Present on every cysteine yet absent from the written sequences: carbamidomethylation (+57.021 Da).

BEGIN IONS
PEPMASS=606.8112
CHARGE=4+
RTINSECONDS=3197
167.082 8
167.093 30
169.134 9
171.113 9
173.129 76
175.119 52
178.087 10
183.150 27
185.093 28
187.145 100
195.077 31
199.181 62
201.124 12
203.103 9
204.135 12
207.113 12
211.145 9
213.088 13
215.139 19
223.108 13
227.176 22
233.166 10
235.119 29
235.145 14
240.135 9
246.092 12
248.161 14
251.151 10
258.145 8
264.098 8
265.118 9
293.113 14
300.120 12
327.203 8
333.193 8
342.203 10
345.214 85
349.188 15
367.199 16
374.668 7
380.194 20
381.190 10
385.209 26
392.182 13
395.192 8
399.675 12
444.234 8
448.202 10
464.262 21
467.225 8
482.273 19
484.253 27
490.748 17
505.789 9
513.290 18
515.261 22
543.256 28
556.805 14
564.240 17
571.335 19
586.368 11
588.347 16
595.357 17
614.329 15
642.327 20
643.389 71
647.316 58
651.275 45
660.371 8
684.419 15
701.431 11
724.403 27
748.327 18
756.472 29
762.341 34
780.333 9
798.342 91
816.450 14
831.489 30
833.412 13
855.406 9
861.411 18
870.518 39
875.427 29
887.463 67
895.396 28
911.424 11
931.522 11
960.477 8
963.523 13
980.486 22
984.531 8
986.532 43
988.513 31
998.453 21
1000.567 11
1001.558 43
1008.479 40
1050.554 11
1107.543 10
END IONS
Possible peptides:
1) ETSIFSYREDPIVYEIHPTK (0.90)
Mods: none
Elemental formula: C111H166N26O35
Monoisotopic mass: 2423.2009 Da
Precursor error: +6.1 ppm
Explained intensity: 16%
Bonds covered: 7 of 19
Observed mass: 2423.216 Da
Residues whose order the peaks leave open: E1-I12, T19-K20
Fragment ions: 248.161 (y2 +TK), 345.214 (y3 +P), 482.273 (y4 +H), 595.357 (y5 +I), 724.403 (y6 +E), 887.463 (y7 +Y), 444.234 (y7 2+), 986.532 (y8 +V), 327.203 (y3-H2O), 464.262 (y4-H2O), 213.088 (b2-H2O), 300.120 (b3-H2O), 203.103 (a2)

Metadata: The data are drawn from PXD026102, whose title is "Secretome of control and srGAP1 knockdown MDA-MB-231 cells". The specimen is from Homo sapiens. Conditions of this sample: strain: MDA-MB-231; material: conditioned medium (secretome); health: breast cancer; time: 48 h conditioning. Proteolytic enzyme: trypsin. The experiment used Q Exactive HF as its mass spectrometer.